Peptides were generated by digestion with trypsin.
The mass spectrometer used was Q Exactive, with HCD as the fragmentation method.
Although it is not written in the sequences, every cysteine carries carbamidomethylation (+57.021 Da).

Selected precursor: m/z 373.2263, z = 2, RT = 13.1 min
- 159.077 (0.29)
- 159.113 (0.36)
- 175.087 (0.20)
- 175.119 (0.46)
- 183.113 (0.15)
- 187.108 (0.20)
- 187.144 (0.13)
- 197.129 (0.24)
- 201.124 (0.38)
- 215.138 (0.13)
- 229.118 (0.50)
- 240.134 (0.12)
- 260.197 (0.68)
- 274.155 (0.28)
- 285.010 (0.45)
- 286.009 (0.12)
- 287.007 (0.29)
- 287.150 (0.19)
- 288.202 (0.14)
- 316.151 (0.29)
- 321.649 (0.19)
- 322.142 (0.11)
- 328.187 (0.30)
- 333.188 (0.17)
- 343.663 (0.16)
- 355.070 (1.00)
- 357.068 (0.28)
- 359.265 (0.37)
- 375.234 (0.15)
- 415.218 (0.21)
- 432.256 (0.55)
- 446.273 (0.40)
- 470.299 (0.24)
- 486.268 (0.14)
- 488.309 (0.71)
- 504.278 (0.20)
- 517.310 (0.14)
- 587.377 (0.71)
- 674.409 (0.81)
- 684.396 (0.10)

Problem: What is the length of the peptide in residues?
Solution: It has 7 residues.

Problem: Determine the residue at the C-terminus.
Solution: K = lysine.

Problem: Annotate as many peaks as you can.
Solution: b2 = 159.077; b3-H2O = 240.134; y2 = 260.197; SVE internal = 316.151; VEV internal = 328.187; y3 = 359.265; SVEV internal = 415.218; y4-H2O = 470.299; y4 = 488.309; y5 = 587.377; y6 = 674.409

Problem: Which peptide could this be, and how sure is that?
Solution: ASVEVLK - secure, 99%

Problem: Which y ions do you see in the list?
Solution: y2, y3, y4, y5 and y6.

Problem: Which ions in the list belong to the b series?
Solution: b2.